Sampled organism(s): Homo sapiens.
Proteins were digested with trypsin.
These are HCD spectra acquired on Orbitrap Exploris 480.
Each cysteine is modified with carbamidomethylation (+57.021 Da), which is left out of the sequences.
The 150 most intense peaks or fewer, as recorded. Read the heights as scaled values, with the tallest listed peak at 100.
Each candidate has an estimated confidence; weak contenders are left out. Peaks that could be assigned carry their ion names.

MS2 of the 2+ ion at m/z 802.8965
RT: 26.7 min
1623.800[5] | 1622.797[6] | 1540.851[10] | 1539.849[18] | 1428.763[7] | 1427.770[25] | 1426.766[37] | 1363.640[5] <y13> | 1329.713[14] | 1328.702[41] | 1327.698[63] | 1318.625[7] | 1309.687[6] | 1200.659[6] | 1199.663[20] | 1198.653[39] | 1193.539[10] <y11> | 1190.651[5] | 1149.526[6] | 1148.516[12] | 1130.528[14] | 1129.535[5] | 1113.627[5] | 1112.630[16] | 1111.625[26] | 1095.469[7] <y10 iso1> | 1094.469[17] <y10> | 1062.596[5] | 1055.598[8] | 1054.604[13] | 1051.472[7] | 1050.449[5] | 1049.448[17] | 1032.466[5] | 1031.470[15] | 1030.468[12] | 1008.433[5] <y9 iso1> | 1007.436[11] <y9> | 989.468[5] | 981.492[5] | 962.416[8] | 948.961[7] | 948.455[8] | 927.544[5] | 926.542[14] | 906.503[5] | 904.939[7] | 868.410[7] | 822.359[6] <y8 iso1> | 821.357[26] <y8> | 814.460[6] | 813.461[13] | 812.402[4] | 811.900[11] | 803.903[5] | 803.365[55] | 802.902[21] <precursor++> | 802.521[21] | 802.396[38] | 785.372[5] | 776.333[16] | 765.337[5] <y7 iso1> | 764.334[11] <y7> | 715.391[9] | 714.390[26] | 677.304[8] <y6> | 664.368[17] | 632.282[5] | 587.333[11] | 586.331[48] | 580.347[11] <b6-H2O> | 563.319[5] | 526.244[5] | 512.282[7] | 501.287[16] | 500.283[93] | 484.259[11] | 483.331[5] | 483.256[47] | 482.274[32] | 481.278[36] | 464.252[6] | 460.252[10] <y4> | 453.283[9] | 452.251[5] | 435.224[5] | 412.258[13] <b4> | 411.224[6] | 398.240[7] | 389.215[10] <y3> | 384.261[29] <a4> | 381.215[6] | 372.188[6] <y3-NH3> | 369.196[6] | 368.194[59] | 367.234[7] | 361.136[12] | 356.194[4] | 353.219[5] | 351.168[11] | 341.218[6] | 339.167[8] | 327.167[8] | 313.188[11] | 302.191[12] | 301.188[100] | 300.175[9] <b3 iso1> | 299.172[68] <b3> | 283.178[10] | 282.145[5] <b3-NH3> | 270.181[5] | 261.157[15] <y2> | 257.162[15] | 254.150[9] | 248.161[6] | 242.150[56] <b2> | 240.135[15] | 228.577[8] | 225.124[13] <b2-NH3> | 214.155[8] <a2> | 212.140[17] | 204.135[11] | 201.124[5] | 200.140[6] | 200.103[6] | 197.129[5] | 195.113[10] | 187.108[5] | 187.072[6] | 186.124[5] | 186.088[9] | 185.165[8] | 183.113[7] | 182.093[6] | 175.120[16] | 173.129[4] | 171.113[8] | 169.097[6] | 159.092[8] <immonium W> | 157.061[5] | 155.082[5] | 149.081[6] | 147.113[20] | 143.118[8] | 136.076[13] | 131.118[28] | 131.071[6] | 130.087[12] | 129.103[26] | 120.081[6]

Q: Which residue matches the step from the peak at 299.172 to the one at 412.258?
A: The interval measures 113.086 and matches leucine or isoleucine (L/I), residue mass 113.084.

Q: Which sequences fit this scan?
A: LQGIVSWGSGCAQKN
Probability correct: 99%
Close rivals: none close

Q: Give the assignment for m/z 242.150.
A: Identity of m/z 242.150: b2 - the first 2 residues (LQ), charge 1+.